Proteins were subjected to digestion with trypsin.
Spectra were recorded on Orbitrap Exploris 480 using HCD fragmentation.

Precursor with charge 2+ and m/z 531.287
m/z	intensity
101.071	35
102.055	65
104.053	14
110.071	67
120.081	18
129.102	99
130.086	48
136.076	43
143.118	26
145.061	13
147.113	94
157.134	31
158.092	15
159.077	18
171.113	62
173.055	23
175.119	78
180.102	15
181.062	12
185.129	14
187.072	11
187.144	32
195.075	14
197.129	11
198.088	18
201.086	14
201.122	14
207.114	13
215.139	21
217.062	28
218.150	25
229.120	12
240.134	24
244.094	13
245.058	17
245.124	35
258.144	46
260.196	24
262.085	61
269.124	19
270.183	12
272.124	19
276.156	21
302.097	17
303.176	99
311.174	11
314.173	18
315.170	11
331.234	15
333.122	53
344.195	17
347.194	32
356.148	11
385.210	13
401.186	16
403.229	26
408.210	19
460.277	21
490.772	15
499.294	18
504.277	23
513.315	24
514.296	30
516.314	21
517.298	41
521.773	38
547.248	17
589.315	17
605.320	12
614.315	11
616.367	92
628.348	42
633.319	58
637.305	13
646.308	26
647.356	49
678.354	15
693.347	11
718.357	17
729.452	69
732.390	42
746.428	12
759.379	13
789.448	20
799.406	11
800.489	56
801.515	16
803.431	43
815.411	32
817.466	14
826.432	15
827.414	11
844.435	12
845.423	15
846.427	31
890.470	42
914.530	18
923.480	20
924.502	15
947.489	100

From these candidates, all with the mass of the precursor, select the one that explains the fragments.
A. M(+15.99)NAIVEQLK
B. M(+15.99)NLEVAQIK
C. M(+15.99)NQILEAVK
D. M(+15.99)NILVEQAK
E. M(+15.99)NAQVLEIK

A, namely M(+15.99)NAIVEQLK.

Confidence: confident
Fragment ions:
147.113	y1
260.196	y2
517.298	y4
616.367	y5
729.452	y6
800.489	y7
914.530	y8
262.085	b2
333.122	b3
129.102	y1-H2O
130.086	y1-NH3
198.088	b2-CH4SO
245.058	b2-NH3
269.124	b3-CH4SO
101.071	imm. Q
102.055	imm. E
104.053	imm. M
Likely also present: QM(+15.99)LHEIGREPTPEELAEK, 4+, precursor 531.52. Ions: y2 276.156, y3 347.194, y4 460.277, y5 589.315, y6 718.357, y7 815.411